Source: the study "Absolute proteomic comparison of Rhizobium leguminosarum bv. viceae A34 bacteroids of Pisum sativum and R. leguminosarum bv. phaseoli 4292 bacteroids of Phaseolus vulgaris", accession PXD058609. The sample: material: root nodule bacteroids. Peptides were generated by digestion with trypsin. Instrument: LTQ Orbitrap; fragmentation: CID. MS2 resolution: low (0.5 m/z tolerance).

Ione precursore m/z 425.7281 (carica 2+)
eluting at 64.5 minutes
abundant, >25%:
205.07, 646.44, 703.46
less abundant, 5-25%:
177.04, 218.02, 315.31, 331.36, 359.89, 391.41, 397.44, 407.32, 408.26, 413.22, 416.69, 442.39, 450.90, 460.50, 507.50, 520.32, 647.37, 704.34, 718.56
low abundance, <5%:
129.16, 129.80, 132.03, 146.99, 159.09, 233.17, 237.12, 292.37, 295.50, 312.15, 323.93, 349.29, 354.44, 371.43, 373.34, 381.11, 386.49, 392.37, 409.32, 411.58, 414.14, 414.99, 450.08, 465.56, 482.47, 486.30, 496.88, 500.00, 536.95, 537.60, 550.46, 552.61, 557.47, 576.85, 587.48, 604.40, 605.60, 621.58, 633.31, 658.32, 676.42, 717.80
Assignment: FGWEIAK
Match confidence: 99%
Calculated monoisotopic mass: 849.4385 Da; Backbone bonds with an ion: 5 of 6; From protein: General stress protein (E0H31_32945, A0A1Q8HC83); Position in protein: 141-147; Protein's organism: Rhizobium leguminosarum; Measured neutral mass: 849.442 Da
Marked peaks:
331.36: y3
460.50: y4
646.44: y5
703.46: y6
205.07: b2
391.41: b3
520.32: b4
633.31: b5
129.16: y1-H2O
442.39: y4-H2O
373.34: b3-H2O
177.04: a2
416.69: parent-H2O^2
159.09: imm. W
392.37: b3 M+1
647.37: y5 M+1